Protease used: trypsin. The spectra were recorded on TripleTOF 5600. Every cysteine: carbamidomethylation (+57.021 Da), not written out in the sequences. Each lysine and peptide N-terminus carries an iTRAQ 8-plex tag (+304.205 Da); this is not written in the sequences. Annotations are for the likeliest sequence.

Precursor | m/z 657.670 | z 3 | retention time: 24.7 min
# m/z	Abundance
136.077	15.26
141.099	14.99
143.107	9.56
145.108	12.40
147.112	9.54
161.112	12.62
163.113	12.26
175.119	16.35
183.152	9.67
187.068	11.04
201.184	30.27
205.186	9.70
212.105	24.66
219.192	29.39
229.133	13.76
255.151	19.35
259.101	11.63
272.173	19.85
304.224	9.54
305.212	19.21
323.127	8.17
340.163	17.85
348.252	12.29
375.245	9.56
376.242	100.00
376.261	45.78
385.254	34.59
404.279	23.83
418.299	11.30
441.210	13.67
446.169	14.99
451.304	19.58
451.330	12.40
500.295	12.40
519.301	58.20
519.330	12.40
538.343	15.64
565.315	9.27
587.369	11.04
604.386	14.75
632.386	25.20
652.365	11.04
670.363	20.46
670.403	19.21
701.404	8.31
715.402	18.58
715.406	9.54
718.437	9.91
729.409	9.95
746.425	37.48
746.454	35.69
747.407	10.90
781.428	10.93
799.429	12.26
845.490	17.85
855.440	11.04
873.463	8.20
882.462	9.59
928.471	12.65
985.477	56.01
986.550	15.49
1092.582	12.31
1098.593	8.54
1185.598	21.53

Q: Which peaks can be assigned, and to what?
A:
985.477,y9
385.254,y3
1185.598,y11
272.173,y2
305.212,whole tag
340.163,int(PNQ)
175.119,y1
986.550,b7
928.471,y8
348.252,a1
799.429,y7
652.365,y6-H2O
781.428,y7-H2O
715.406,b4
1098.593,y10
873.463,b6

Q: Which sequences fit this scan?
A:
1. APNQASLGEEGIDLPR, 99%

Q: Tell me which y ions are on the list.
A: y1, y2, y3, y7, y8, y9, y10 and y11.